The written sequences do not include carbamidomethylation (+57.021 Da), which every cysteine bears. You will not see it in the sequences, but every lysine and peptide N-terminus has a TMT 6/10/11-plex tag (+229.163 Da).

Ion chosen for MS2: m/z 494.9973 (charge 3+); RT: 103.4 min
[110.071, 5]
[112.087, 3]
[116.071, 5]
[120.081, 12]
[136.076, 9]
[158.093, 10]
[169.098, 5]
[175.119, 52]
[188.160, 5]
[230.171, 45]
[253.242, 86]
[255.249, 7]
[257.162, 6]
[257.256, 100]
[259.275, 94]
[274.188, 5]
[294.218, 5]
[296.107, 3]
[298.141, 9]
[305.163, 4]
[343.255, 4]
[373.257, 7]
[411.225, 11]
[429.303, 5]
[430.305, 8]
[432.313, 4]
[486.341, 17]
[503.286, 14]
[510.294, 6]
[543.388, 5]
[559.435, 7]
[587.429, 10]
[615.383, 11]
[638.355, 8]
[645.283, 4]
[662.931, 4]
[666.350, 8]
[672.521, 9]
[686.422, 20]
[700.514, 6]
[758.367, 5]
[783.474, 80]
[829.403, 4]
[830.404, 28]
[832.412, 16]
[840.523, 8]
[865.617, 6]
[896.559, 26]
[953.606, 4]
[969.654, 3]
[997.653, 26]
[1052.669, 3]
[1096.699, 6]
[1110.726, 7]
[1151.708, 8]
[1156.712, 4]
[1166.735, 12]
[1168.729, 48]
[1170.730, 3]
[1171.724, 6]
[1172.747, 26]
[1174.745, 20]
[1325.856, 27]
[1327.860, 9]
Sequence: KLPAELVVR, 99%
Modifications: only the fixed ones
Formula: C63[13C]8H125N15[15N]2O16
Precursor mass error: +0.1 ppm
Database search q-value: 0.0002
Observed mass: 1481.970 Da
Order taken from the database: none
Interpreted peaks:
[110.071, 5] "none"
[112.087, 3] "R-NH3 immonium"
[116.071, 5] "none"
[120.081, 12] "none"
[136.076, 9] "none"
[158.093, 10] "y1-NH3"
[169.098, 5] "none"
[175.119, 52] "y1"
[188.160, 5] "none"
[230.171, 45] "cleaved tag"
[253.242, 86] "none"
[255.249, 7] "none"
[257.162, 6] "y2-NH3"
[257.256, 100] "none"
[259.275, 94] "none"
[274.188, 5] "y2"
[294.218, 5] "b1++"
[296.107, 3] "none"
[298.141, 9] "internal PAE"
[305.163, 4] "none"
[343.255, 4] "none"
[373.257, 7] "y3"
[411.225, 11] "internal LPAE"
[429.303, 5] "none"
[430.305, 8] "none"
[432.313, 4] "none"
[486.341, 17] "y4"
[503.286, 14] "none"
[510.294, 6] "internal PAELV"
[543.388, 5] "none"
[559.435, 7] "a1"
[587.429, 10] "b1"
[615.383, 11] "y5"
[638.355, 8] "none"
[645.283, 4] "none"
[662.931, 4] "none"
[666.350, 8] "none"
[672.521, 9] "a2"
[686.422, 20] "y6"
[700.514, 6] "b2"
[758.367, 5] "none"
[783.474, 80] "y7"
[829.403, 4] "none"
[830.404, 28] "none"
[832.412, 16] "none"
[840.523, 8] "none"
[865.617, 6] "none"
[896.559, 26] "y8"
[953.606, 4] "none"
[969.654, 3] "a5"
[997.653, 26] "b5"
[1052.669, 3] "none"
[1096.699, 6] "none"
[1110.726, 7] "b6"
[1151.708, 8] "none"
[1156.712, 4] "none"
[1166.735, 12] "none"
[1168.729, 48] "none"
[1170.730, 3] "none"
[1171.724, 6] "none"
[1172.747, 26] "none"
[1174.745, 20] "none"
[1325.856, 27] "none"
[1327.860, 9] "none"

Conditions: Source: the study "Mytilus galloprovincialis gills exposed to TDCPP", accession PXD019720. The sample under study is from Mytilus galloprovincialis. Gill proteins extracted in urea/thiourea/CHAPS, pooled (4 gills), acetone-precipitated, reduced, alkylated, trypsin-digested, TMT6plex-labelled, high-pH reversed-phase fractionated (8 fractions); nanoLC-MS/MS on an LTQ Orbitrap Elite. Recorded for this sample: run type: fraction series; material: gills; mixed conditions: control, solvent control (acetone) and TDCPP 10 µg/L at 7 and 28 days; extract: high pH reversed-phase peptide fraction; fraction: fraction 7. Digestion protease: trypsin. Instrument: LTQ Orbitrap Elite.